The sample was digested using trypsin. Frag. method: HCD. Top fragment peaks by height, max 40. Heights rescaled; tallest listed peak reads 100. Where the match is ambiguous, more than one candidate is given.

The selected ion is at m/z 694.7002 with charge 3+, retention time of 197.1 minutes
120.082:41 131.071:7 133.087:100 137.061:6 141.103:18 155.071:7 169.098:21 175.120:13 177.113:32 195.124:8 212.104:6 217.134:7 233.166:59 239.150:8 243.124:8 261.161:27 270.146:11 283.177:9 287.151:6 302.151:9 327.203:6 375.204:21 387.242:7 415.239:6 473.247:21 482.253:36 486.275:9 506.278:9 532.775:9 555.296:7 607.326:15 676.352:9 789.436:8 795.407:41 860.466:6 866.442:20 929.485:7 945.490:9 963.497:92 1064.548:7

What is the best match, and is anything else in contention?
FINPFGLASATPATSTSMIR (firm)

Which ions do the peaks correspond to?
imm(F): 120.08
internal-PA-28: 141.10
internal-PA: 169.10
y1: 175.12
internal-NP: 212.10
a2: 233.17
b2: 261.16
internal-ATP: 270.15
internal-PFG: 302.15
b3: 375.20
internal-PFGL: 415.24
y9-18(2+): 473.25
y9(2+): 482.25
internal-PFGLA: 486.28
y4: 506.28
y10(2+): 532.78
y5: 607.33
b6: 676.35
b7: 789.44
y7: 795.41
b8: 860.47
y8: 866.44
b9-18: 929.49
y9-18: 945.49
y9: 963.50
y10: 1064.55

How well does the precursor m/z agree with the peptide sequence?
The error is +8.3 ppm, given a calculated m/z of 694.6945.